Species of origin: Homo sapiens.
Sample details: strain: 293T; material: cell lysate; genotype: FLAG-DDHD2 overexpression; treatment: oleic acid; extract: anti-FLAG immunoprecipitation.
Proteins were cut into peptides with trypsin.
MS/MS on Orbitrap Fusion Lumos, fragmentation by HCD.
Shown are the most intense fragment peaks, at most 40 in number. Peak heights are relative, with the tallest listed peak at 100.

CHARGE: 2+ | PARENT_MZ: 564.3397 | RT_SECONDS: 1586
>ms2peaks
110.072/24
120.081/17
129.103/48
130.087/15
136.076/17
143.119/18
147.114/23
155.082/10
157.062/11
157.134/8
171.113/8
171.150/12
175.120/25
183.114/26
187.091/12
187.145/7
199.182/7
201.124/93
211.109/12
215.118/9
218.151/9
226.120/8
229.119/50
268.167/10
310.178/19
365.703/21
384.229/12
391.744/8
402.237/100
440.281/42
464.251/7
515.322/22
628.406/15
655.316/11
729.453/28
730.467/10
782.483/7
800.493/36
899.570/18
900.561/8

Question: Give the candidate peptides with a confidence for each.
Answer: EVVATLLPSAK
Probability: 99%

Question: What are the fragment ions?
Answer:
- y(1)-H2O, 129.103
- y(1)-NH3, 130.087
- int(VA-CO), 143.119
- y(1), 147.114
- int(VA), 171.113
- a(2), 201.124
- b(2)-H2O, 211.109
- y(2), 218.151
- b(2), 229.119
- b(3)-H2O, 310.178
- y(4)-H2O, 384.229
- y(8)-H2O²⁺, 391.744
- y(4), 402.237
- y(5), 515.322
- y(6), 628.406
- y(7), 729.453
- y(8)-H2O, 782.483
- y(8), 800.493

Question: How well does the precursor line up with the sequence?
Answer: The error is +4.5 ppm, given a calculated m/z of 564.3372.

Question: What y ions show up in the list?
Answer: y1, y2, y4, y5, y6, y7 and y8.

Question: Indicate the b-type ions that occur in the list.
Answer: b2.